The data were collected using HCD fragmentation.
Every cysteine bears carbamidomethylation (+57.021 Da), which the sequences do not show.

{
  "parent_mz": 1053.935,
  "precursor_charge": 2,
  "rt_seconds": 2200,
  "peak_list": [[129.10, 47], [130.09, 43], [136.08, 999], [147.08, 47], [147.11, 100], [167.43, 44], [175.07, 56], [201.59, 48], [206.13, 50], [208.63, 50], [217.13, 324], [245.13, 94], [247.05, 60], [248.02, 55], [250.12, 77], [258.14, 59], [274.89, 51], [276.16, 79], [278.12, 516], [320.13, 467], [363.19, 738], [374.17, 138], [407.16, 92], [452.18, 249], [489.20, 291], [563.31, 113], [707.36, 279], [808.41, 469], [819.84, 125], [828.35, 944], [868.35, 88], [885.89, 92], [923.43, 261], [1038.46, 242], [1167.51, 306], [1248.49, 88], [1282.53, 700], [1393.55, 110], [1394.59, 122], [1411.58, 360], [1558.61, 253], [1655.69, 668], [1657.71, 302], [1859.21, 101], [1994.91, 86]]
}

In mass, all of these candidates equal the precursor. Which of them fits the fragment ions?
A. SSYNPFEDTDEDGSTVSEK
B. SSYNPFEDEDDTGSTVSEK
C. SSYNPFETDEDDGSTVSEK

SSYNPFEDEDDTGSTVSEK, listed as B. b and y ions with a match: 13 for A, 15 for B and 12 for C.

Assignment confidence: secure, 99%
Peaks accounted for:
- 129.10: y1-H2O
- 130.09: y1-NH3
- 136.08: imm Y
- 147.08: a2
- 147.11: y1
- 175.07: b2
- 217.13: internal PF-CO
- 245.13: internal PF
- 250.12: internal YN-CO
- 258.14: y2-H2O
- 276.16: y2
- 278.12: internal YN
- 320.13: b3-H2O
- 363.19: y3
- 374.17: internal PFE
- 452.18: b4
- 489.20: internal PFED
- 563.31: y5
- 707.36: y7
- 808.41: y8
- 819.84: y15-NH3++
- 828.35: y15++
- 923.43: y9
- 1038.46: y10
- 1167.51: y11
- 1282.53: y12
- 1393.55: y13-H2O
- 1411.58: y13
- 1655.69: y15